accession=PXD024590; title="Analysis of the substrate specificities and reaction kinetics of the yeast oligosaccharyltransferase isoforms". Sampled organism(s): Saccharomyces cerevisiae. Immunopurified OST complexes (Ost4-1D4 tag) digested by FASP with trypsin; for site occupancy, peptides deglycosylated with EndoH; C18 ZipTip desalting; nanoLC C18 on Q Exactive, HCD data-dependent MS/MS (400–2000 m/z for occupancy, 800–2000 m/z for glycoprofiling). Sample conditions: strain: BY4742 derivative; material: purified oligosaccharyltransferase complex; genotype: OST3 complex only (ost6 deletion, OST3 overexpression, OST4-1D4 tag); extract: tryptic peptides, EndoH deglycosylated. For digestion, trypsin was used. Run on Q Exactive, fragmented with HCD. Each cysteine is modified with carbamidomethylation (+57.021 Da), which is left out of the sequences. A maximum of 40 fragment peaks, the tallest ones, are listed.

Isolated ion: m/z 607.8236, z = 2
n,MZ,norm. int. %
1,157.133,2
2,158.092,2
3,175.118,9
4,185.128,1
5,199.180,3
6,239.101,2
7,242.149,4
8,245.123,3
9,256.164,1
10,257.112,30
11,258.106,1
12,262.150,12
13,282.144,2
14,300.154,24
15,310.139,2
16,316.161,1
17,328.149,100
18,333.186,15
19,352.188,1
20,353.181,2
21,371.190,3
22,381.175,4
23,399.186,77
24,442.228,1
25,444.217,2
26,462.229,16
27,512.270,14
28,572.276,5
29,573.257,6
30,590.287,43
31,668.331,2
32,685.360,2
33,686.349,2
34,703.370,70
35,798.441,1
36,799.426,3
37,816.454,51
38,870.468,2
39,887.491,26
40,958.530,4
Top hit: [Formyl]-LDAALLQEASR (high)
Modifications: formylation on the N-terminus; Monoisotopic mass: 1213.6303 Da; Precursor mass error: +2.0 ppm; Share of listed intensity explained: 98%; Bonds covered: 9 of 10; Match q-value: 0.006; From protein: Dolichyl-diphosphooligosaccharide--protein glycosyltransferase subunit SWP1 (SWP1, Q02795); Species: Saccharomyces cerevisiae; Observed mass: 1213.633 Da; Order not shown by the fragments: L1-D2
Peak annotations:
175.12	y1
262.15	y2
333.19	y3
462.23	y4
590.29	y5
703.37	y6
352.19	y6++
816.45	y7
887.49	y8
958.53	y9
257.11	b2
328.15	b3
399.19	b4
512.27	b5
158.09	y1-NH3
245.12	y2-NH3
316.16	y3-NH3
444.22	y4-H2O
572.28	y5-H2O
573.26	y5-NH3
685.36	y6-H2O
686.35	y6-NH3
798.44	y7-H2O
799.43	y7-NH3
870.47	y8-NH3
239.10	b2-H2O
310.14	b3-H2O
381.18	b4-H2O
300.15	a3
371.19	a4
157.13	AL-CO internal
185.13	AL internal
242.15	LQ internal
256.16	AAL internal
258.11	QE internal
442.23	LQEA internal